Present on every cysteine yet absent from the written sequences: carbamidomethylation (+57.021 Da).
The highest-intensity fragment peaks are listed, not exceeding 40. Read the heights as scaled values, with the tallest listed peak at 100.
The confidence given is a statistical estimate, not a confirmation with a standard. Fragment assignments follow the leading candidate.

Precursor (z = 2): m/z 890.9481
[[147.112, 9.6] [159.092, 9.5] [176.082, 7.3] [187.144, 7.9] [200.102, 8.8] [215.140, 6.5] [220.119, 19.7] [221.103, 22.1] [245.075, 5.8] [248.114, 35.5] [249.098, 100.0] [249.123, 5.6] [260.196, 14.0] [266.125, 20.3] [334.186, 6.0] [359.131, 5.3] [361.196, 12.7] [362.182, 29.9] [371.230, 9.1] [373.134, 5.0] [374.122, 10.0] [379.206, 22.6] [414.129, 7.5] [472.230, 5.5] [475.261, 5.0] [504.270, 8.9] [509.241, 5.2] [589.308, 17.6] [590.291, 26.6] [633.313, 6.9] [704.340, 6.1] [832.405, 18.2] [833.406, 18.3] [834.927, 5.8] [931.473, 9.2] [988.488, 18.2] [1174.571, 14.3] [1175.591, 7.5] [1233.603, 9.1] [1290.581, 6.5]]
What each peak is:
b2-NH3: 249.098
b2-H2O: 248.114
b3-NH3: 362.182
b5-NH3: 590.291
b3: 379.206
b2: 266.125
y7 iso1: 833.406
y7: 832.405
y9: 988.488
b5-H2O: 589.308
y10: 1174.571
y2: 260.196
b3-H2O: 361.196
int EDE: 374.122
y1: 147.112
imm W: 159.092
y8: 931.473
y3-H2O: 371.230
y4: 504.270
int AQ: 200.102
y5: 633.313
int ED: 245.075
b4-NH3: 475.261
int QED: 373.134
Peptide candidates:
  QHILDWGVAQEDELK | firm
Precursor mass error: +1.4 ppm
Share of listed intensity explained: 77%
Bonds covered: 10 of 14
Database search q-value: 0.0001
From protein: Pyruvate dehydrogenase E1 component subunit alpha (MMYC01_201181, A0A175WGA1)
Protein's organism: Madurella mycetomatis
Order not fixed by the main ion series: Q1-H2, L4-D5, A9-Q10, D12-E13

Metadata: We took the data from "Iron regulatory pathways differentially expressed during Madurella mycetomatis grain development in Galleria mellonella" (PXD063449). Sampled organism(s): Madurella mycetomatis. The sample: strain: MM55; material: mycelia; treatment: iron limitation; time: 7 days; medium: iron-deplete yeast nitrogen base with glucose and glutamine, pH 6.5; extract: SDS lysate, FASP tryptic digest. The proteins had been digested by trypsin. Fragmentation by HCD; spectra measured on Q Exactive.